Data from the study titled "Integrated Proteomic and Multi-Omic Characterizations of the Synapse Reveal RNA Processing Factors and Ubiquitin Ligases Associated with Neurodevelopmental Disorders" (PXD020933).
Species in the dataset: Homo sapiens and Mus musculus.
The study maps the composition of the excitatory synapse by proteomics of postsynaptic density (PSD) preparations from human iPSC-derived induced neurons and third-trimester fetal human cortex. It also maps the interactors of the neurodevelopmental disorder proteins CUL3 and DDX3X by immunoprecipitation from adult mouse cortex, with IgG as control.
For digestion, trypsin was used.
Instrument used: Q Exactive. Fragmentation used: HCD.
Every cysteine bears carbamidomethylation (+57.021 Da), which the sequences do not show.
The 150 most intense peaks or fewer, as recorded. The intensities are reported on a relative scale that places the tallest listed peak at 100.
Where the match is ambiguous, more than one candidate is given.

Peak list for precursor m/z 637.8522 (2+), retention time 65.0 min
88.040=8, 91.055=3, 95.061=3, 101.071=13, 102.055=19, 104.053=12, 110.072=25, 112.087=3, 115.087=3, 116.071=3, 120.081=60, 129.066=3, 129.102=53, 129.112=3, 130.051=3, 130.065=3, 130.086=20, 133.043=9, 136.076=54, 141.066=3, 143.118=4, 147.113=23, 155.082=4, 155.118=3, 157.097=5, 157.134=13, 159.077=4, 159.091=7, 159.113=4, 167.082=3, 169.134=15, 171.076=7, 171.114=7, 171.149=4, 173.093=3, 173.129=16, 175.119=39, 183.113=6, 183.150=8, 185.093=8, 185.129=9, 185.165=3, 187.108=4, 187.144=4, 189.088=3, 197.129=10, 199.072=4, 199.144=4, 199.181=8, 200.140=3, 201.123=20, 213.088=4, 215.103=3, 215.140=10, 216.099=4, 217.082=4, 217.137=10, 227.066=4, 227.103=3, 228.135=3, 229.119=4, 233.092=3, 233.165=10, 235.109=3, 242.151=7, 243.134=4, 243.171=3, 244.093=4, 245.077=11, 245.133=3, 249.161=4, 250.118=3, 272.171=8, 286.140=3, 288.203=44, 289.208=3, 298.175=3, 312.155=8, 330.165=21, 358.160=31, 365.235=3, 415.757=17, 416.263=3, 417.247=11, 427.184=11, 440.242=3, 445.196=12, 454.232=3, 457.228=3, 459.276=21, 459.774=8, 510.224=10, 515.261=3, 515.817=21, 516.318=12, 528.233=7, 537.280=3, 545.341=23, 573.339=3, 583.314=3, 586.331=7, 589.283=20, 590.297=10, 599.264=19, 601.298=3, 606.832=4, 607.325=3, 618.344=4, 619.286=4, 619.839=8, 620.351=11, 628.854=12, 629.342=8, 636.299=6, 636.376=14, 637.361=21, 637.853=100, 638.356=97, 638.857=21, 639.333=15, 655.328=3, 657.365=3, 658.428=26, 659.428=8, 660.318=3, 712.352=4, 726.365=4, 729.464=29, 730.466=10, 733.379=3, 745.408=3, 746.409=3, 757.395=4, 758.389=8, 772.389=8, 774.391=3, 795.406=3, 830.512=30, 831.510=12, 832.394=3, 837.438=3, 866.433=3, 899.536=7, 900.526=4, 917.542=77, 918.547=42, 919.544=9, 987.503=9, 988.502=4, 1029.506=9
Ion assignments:
88.04: immonium D
102.06: a1
112.09: immonium R-17
130.05: b1
155.08: internal TA-18
157.13: internal AL-28
171.08: internal ST-18
173.09: internal TA
173.13: internal IS-28
175.12: y1
183.11: internal IS-18
185.13: internal AL
189.09: internal ST
201.12: internal IS
215.14: internal EI-28
217.08: a2
227.07: b2-18
229.12: internal DI
243.13: internal EI
245.08: b2
288.20: y2
289.21: y2 iso1
330.17: a3
358.16: b3
365.24: y6^2+
415.76: y7^2+
416.26: y7^2+ iso1
417.25: y3
427.18: b4-18
445.20: b4
459.28: y8^2+
459.77: y8^2+ iso1
515.82: y9^2+
516.32: y9^2+ iso1
528.23: b5-18
545.34: y4
599.26: b6-18
628.85: p-18^2+
629.34: p-17^2+
637.85: p^2+
638.36: p^2+ iso1
638.86: p^2+ iso2
658.43: y5
659.43: y5 iso1
712.35: b7-18
729.46: y6
730.47: y6 iso1
830.51: y7
831.51: y7 iso1
899.54: y8-18
900.53: y8-17
917.54: y8
918.55: y8 iso1
919.54: y8 iso2
987.50: b9
988.50: b9 iso1
Rank 1: [Formyl]-TDISTALKEIR, probability 90%
Modifications: formylation on the N-terminus
Calculated mass: 1273.6878 Da
Cleavages seen: 10 of 10
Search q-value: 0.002
Precursor neutral mass: 1273.690 Da